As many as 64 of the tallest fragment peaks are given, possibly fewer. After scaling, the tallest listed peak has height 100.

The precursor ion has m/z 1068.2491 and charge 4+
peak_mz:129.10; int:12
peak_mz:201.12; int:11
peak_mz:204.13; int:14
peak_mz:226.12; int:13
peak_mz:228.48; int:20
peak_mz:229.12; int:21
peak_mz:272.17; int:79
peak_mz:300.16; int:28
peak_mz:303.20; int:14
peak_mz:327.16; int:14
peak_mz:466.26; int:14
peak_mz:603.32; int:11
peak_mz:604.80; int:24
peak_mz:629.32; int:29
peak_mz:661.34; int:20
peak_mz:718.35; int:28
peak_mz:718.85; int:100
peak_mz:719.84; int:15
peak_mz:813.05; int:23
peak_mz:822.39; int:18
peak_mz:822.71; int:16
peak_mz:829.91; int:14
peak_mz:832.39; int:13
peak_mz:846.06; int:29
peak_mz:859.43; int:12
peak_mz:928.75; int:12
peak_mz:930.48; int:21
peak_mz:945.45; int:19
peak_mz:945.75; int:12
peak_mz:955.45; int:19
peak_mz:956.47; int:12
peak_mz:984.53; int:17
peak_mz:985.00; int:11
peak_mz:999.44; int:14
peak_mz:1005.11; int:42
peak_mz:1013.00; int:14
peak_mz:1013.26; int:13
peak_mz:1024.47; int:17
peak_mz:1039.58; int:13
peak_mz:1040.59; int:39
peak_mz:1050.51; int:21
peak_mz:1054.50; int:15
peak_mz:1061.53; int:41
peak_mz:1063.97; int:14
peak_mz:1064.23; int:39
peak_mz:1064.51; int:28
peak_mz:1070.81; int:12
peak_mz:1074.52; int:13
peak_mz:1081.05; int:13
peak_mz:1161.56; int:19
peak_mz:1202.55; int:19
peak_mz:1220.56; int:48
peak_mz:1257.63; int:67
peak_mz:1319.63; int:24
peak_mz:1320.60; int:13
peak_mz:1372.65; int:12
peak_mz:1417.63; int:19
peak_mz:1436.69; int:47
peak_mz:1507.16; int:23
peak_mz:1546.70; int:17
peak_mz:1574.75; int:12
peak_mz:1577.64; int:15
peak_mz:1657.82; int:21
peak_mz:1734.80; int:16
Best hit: VEALHQNREMIDP(+15.99)DKFCS(-18.01)LCHATFNDPVMAQQHYVGK
Certainty: 0.30
Next best: VEALHQNREMIDPDKFCS(-18.01)LCH(+15.99)ATFNDPVMAQQHYVGK, 0.10
Peak labels for the leading candidate:
peak_mz:129.10; int:12; ion:y1-H2O
peak_mz:201.12; int:11; ion:a2
peak_mz:204.13; int:14; ion:y2
peak_mz:226.12; int:13; ion:?
peak_mz:228.48; int:20; ion:?
peak_mz:229.12; int:21; ion:b2
peak_mz:272.17; int:79; ion:?
peak_mz:300.16; int:28; ion:b3
peak_mz:303.20; int:14; ion:y3
peak_mz:327.16; int:14; ion:?
peak_mz:466.26; int:14; ion:y4
peak_mz:603.32; int:11; ion:y5
peak_mz:604.80; int:24; ion:b10++
peak_mz:629.32; int:29; ion:y11++
peak_mz:661.34; int:20; ion:b11++
peak_mz:718.35; int:28; ion:?
peak_mz:718.85; int:100; ion:b12++
peak_mz:719.84; int:15; ion:?
peak_mz:813.05; int:23; ion:?
peak_mz:822.39; int:18; ion:b21+++
peak_mz:822.71; int:16; ion:?
peak_mz:829.91; int:14; ion:?
peak_mz:832.39; int:13; ion:?
peak_mz:846.06; int:29; ion:b22+++
peak_mz:859.43; int:12; ion:y7
peak_mz:928.75; int:12; ion:b24+++
peak_mz:930.48; int:21; ion:y8
peak_mz:945.45; int:19; ion:y25+++
peak_mz:945.75; int:12; ion:?
peak_mz:955.45; int:19; ion:?
peak_mz:956.47; int:12; ion:?
peak_mz:984.53; int:17; ion:?
peak_mz:985.00; int:11; ion:?
peak_mz:999.44; int:14; ion:?
peak_mz:1005.11; int:42; ion:b26+++
peak_mz:1013.00; int:14; ion:?
peak_mz:1013.26; int:13; ion:?
peak_mz:1024.47; int:17; ion:?
peak_mz:1039.58; int:13; ion:?
peak_mz:1040.59; int:39; ion:?
peak_mz:1050.51; int:21; ion:?
peak_mz:1054.50; int:15; ion:?
peak_mz:1061.53; int:41; ion:y9
peak_mz:1063.97; int:14; ion:?
peak_mz:1064.23; int:39; ion:?
peak_mz:1064.51; int:28; ion:?
peak_mz:1070.81; int:12; ion:?
peak_mz:1074.52; int:13; ion:?
peak_mz:1081.05; int:13; ion:?
peak_mz:1161.56; int:19; ion:?
peak_mz:1202.55; int:19; ion:?
peak_mz:1220.56; int:48; ion:?
peak_mz:1257.63; int:67; ion:y11
peak_mz:1319.63; int:24; ion:?
peak_mz:1320.60; int:13; ion:?
peak_mz:1372.65; int:12; ion:y12
peak_mz:1417.63; int:19; ion:y25++
peak_mz:1436.69; int:47; ion:b12
peak_mz:1507.16; int:23; ion:b26++
peak_mz:1546.70; int:17; ion:b27-H2O++
peak_mz:1574.75; int:12; ion:?
peak_mz:1577.64; int:15; ion:?
peak_mz:1657.82; int:21; ion:?
peak_mz:1734.80; int:16; ion:y15

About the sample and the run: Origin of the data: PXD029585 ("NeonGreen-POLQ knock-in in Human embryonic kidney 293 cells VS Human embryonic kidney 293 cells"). Biological source: Homo sapiens. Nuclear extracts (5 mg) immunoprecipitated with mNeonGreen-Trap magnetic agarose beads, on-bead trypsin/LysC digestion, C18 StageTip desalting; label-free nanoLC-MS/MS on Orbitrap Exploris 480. Recorded for this sample: strain: HEK-293T; material: nuclear extract; extract: mNeonGreen-Trap immunoprecipitation. Digestion enzyme: trypsin. Mass spectrometer Orbitrap Exploris 480, fragmentation HCD.